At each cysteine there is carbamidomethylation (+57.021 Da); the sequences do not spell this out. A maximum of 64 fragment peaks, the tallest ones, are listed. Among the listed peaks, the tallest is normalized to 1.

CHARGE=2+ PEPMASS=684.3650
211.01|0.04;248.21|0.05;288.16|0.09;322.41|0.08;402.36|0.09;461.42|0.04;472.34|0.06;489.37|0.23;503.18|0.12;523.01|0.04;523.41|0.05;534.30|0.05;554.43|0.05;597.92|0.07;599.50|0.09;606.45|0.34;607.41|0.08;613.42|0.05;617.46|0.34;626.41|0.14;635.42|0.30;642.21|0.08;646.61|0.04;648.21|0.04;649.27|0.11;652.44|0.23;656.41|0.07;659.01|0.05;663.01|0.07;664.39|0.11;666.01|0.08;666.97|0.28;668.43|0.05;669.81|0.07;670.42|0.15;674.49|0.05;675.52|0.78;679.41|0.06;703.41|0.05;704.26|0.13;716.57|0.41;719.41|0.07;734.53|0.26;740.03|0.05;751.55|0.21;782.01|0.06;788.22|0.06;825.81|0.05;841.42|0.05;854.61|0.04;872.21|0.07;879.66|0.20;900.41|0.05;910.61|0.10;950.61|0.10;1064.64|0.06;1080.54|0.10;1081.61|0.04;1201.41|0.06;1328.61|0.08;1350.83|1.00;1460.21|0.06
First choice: GVFNAYVNTNLR, 99%
Modified residues: none
Monoisotopic mass: 1366.6993 Da
Share of listed intensity explained: 51%
Protein: Fumarate hydratase class I (fumA, A0A975BB58)
Residues: 132-143
Organism: Desulfonema limicola
Measured neutral mass: 1366.715 Da
Stretches of unproven order: G1-V2, L11-R12
Peak labels: parent-H2O++ at 675.52; y(6) at 716.57; y(5) at 617.46; y(10)++ at 606.45; b(6)-NH3 at 635.42; b(7)-NH3 at 734.53; b(5) at 489.37; b(6) at 652.44; b(7) at 751.55; y(7) at 879.66; y(4) at 503.18; y(8) at 950.61; b(10) at 1080.54; y(5)-H2O at 599.50; y(2) at 288.16; y(3) at 402.36; y(9) at 1064.64; b(5)-NH3 at 472.34; a(5) at 461.42; b(10) iso1 at 1081.61

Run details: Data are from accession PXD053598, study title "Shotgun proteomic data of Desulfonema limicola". The sample was prepared from Desulfonema limicola str. Jadebusen. Proteins were digested with trypsin. Tandem mass spectra were obtained on Bruker Daltonics amaZon series. Low-resolution MS/MS; allow 0.5 m/z on fragment masses.